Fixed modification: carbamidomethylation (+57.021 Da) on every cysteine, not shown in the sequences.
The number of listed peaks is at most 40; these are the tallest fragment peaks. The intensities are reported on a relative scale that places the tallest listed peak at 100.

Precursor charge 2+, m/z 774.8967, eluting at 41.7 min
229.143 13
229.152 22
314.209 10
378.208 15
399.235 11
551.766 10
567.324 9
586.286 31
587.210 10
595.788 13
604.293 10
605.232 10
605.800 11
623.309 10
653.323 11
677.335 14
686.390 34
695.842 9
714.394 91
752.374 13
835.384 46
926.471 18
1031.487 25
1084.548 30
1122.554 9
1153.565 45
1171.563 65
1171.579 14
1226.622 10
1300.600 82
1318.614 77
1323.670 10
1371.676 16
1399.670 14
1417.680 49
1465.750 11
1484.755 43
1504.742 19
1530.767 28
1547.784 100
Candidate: IERPAFPDTGSM(ox)VL (0.99)
PTMs: oxidation on M12
Molecular formula: C68H109N17O22S
Calculated monoisotopic mass: 1547.7654 Da
Mass error: +8.7 ppm
Matched intensity: 52%
Backbone bonds with an ion: 8 of 13
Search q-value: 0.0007
Termini: one end was not made by the enzyme
Fragment annotation: y3-CH4SO at 314.209; y3 at 378.208; b3 at 399.235; b5 at 567.324; b11++ at 586.286; y6 at 623.309; b6 at 714.394; y8 at 835.384; b8 at 926.471; b10 at 1084.548; b11-H2O at 1153.565; b11 at 1171.579; b12-H2O at 1300.600; b12 at 1318.614; b13-H2O at 1399.670; b13 at 1417.680

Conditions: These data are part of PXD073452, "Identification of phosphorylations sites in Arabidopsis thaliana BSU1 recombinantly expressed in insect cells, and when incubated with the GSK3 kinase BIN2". In terms of species, the sample is from Arabidopsis thaliana. Peptides were generated by digestion with chymotrypsin.